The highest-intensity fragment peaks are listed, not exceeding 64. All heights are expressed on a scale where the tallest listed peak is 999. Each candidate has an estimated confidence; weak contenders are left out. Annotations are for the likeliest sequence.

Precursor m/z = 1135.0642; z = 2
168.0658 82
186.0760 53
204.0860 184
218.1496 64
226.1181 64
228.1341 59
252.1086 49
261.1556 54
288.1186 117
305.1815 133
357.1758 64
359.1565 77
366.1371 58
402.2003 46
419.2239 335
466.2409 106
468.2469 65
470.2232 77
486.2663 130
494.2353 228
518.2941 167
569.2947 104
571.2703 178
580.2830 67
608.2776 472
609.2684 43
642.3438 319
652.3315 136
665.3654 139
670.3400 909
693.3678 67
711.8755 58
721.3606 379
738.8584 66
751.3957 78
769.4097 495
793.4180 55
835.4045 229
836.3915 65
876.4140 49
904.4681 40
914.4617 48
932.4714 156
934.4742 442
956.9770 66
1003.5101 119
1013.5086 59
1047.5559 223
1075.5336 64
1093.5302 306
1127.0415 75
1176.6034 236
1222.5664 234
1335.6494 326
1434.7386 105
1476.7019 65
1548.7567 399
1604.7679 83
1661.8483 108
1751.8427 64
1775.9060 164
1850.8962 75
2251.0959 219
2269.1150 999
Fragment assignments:
2269.1150: prec
608.2776: b5
934.4742: b8
1548.7567: y14
721.3606: b6
419.2239: y4
1335.6494: y12
1093.5302: y10
1176.6034: b10
1222.5664: y11
835.4045: b7
494.2353: b4
1047.5559: b9
518.2941: y5
1775.9060: y16
665.3654: y6
305.1815: y3
1661.8483: y15
466.2409: a4
1604.7679: b14
1850.8962: b16
580.2830: b10-17(2+)
693.3678: a6
956.9770: y17(2+)
738.8584: b13(2+)
1476.7019: b13
218.1496: y2
1751.8427: b15
357.1758: b3
228.1341: b2
793.4180: y7
876.4140: b15(2+)
252.1086: int HN
402.2003: y4-17
Assignment: [+57.0215]-LGEHNINVLEGNEQFVNSAK
ID confidence: moderate, 65%
Precursor neutral mass: 2268.114 Da

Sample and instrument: Species of origin: Mus musculus. Sample conditions: strain: NOD; material: pancreatic islets. The protease here was trypsin. The measurements were made on timsTOF. Fragments with a clear isotope pattern were recalculated as singly charged ions.